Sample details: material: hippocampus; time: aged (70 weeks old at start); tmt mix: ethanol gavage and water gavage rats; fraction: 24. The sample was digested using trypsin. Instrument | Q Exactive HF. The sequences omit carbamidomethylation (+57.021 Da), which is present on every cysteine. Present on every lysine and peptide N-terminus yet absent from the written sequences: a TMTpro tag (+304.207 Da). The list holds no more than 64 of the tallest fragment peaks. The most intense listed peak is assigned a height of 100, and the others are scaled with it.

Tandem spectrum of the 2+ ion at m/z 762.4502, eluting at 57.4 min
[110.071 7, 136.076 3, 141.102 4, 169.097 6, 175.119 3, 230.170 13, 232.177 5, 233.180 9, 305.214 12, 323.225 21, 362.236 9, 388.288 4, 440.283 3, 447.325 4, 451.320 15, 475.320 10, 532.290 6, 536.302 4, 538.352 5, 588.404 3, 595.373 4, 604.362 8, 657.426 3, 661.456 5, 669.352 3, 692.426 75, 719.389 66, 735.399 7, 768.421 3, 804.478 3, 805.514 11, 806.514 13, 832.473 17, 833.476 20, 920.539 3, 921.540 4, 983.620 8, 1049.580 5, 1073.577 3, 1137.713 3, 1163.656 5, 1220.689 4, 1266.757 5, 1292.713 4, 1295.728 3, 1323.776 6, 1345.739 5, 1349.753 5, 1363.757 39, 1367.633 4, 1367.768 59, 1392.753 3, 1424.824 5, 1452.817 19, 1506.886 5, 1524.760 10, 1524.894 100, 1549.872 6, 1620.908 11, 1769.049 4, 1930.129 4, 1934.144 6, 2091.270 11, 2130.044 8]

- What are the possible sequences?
  1. GLEDLPGSK (0.99)

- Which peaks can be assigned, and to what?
  451.320: y1+
538.352: y2+
595.373: y3+
692.426: y4+
805.514: y5+
920.539: y6+
1049.580: y7+
362.236: b1+
475.320: b2+
604.362: b3+
719.389: b4+
832.473: b5+
1073.577: b8+
447.325: a2+
804.478: a5+
305.214: whole tag

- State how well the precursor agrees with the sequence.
  The computed m/z is 762.4499; the error is therefore +0.4 ppm.

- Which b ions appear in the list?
  b1, b2, b3, b4, b5 and b8.

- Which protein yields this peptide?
  Hamartin (Tsc1, Q9Z136), residues 443 to 451.

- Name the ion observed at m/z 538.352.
  m/z 538.352 represents y2+, namely the last 2 residues (SK), charge 1+.